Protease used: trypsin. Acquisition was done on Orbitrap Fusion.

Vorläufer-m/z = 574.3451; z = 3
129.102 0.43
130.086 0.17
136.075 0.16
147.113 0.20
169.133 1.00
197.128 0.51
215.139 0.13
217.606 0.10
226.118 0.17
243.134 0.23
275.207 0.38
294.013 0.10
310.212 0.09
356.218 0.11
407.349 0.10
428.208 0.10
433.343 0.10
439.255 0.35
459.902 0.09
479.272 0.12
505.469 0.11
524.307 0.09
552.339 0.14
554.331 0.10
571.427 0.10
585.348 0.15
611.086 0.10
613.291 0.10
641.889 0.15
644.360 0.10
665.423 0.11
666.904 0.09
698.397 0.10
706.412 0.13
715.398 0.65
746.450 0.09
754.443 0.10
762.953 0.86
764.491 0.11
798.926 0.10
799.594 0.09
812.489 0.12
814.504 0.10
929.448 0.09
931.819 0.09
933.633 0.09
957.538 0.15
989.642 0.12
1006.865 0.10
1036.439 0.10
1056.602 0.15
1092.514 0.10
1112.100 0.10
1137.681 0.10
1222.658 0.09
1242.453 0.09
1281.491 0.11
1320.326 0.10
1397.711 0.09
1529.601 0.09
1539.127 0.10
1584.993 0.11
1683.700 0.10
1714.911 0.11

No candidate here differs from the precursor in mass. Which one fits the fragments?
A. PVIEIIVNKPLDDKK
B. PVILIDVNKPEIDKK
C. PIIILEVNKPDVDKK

The peptide is PVIEIIVNKPLDDKK (A).

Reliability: firm, 99%
Identified fragments: 147.11 -> y_1, 275.21 -> y_2, 715.40 -> y_6, 957.54 -> y_8, 479.27 -> y_8++, 1056.60 -> y_9, 585.35 -> y_10++, 641.89 -> y_11++, 706.41 -> y_12++, 762.95 -> y_13++, 812.49 -> y_14++, 197.13 -> b_2, 310.21 -> b_3, 439.26 -> b_4, 552.34 -> b_5, 665.42 -> b_6, 764.49 -> b_7, 129.10 -> y_1-H2O, 130.09 -> y_1-NH3, 754.44 -> y_13-NH3++, 169.13 -> a_2, 215.14 -> int(IE-CO), 243.13 -> int(IE), 356.22 -> int(IEI)